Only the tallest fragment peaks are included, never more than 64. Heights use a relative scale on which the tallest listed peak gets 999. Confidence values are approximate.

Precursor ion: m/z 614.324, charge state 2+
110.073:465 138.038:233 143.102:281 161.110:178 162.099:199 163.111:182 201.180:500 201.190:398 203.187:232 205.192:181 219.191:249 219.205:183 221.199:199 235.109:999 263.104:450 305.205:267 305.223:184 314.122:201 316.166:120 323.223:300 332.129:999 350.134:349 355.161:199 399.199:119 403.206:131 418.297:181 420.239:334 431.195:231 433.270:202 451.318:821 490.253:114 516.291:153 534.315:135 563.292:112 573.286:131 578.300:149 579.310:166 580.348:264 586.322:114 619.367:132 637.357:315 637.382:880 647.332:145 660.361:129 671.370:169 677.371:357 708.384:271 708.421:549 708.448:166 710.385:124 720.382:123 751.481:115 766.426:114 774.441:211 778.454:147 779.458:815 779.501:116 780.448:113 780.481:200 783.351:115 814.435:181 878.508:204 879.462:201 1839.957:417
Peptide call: DFSVAAGEK[+304.2054] (prob. 99%)
Chemical formula: C47[13C]7H86N13[15N]O18 | Theoretical neutral mass: 1226.6450 Da | Bond coverage: 6 of 8 | Measured neutral mass: 1226.633 Da | Order not shown by the fragments: D1-F2, G7-E8
Peak labels:
y1 +K[+304.2054]: 451.318
y3 +GE: 637.382
y4 +A: 708.421
y5 +A: 779.458
b2 +DF: 263.104
b3 +S: 350.134
y3-H2O: 619.367
b3-H2O: 332.129
b4-H2O: 431.195
a2: 235.109

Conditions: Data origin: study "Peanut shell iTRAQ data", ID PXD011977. Sample species: Arachis hypogaea. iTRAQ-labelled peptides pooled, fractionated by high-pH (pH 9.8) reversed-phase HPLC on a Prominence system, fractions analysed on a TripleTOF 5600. Sample conditions: run type: fraction series; material: shell; extract: high-pH reversed-phase peptide fraction; itraq channels: mixed treatment conditions. Enzymatic digestion was performed using trypsin. Instrument | TripleTOF 5600.